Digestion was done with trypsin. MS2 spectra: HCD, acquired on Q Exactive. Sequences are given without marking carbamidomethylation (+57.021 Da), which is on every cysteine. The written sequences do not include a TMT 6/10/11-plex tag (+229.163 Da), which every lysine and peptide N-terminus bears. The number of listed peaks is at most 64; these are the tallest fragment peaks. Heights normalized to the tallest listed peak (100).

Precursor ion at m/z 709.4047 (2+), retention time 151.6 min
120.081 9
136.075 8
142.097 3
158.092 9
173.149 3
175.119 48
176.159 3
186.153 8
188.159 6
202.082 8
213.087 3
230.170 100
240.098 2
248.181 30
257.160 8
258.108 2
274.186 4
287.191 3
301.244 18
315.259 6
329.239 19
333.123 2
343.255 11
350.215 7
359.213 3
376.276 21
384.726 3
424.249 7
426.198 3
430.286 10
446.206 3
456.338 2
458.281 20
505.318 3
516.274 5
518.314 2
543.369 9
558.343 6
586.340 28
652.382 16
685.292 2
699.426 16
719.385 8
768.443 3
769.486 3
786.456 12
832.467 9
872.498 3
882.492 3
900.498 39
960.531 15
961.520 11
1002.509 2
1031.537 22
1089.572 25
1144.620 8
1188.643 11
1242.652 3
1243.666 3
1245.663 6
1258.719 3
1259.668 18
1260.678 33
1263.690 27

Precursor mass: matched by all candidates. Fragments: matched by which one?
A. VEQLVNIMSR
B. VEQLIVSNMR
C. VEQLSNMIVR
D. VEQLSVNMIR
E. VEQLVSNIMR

Final answer: C, VEQLSNMIVR.

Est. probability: 99%
Peaks accounted for:
175.119 → y1
274.186 → y2
518.314 → y4
719.385 → y6
832.467 → y7
960.531 → y8
1089.572 → y9
329.239 → b1
458.281 → b2
586.340 → b3
699.426 → b4
786.456 → b5
900.498 → b6
1031.537 → b7
1144.620 → b8
158.092 → y1-NH3
257.160 → y2-NH3
768.443 → b5-H2O
882.492 → b6-H2O
301.244 → a1
430.286 → a2
558.343 → a3
872.498 → a6
202.082 → SN internal
240.098 → EQ-H2O internal
258.108 → EQ internal
333.123 → SNM internal
446.206 → LSNM internal
230.170 → cleaved tag